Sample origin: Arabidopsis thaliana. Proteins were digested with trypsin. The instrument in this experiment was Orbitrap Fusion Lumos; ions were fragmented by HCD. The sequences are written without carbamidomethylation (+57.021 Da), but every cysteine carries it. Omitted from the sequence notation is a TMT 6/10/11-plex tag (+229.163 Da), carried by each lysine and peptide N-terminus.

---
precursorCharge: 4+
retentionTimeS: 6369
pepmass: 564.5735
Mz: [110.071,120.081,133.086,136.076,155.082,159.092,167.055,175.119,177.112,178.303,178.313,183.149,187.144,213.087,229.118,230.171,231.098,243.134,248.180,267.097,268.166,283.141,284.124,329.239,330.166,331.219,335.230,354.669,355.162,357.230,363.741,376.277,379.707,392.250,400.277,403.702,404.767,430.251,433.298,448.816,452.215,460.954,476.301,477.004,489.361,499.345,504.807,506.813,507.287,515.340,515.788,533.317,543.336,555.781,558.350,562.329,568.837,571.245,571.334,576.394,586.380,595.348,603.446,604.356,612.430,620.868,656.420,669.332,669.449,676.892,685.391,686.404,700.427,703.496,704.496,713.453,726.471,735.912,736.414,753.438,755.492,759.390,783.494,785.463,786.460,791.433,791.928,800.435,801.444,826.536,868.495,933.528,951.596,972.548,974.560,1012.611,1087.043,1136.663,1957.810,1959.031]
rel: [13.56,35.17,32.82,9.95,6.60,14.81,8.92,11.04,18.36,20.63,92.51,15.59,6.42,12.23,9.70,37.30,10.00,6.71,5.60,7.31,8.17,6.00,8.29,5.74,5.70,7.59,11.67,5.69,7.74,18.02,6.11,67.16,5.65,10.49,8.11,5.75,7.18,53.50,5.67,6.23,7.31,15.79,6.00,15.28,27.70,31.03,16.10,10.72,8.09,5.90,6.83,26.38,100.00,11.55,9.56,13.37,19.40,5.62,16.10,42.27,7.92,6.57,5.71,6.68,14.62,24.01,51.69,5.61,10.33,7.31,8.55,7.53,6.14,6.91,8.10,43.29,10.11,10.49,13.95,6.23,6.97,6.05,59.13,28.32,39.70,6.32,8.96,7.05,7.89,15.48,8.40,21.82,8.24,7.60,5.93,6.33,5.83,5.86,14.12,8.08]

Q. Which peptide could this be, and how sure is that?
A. AEILETEVEWLHSIK
Estimated confidence: confident, 99%

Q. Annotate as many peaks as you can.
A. 376.277 [y1 +K]; 489.361 [y2 +I]; 576.394 [y3 +S]; 713.453 [y4 +H]; 357.230 [y4^2+]; 826.536 [y5 +L]; 1012.611 [y6 +W]; 506.813 [y6^2+]; 571.334 [y7^2+ +E]; 620.868 [y8^2+ +V]; 685.391 [y9^2+ +E]; 735.912 [y10^2+ +T]; 800.435 [y11^2+ +E]; 430.251 [b2 +AE]; 543.336 [b3 +I]; 656.420 [b4 +L]; 785.463 [b5 +E]; 404.767 [y5-H2O^2+]; 562.329 [y7-H2O^2+]; 791.433 [y11-H2O^2+]; 791.928 [y11-NH3^2+]; 868.495 [b6-H2O]; 515.340 [a3]; 330.166 [TEV internal]; 110.071 [imm H]; 159.092 [imm W]; 230.171 [intact tag]; 736.414 [y10^2+ M+1]

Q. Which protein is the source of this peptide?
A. L-arabinokinase (ARA1, O23461), residues 154 to 168; it is shared, with other genes numbering 3.

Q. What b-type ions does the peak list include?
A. b2, b3, b4 and b5.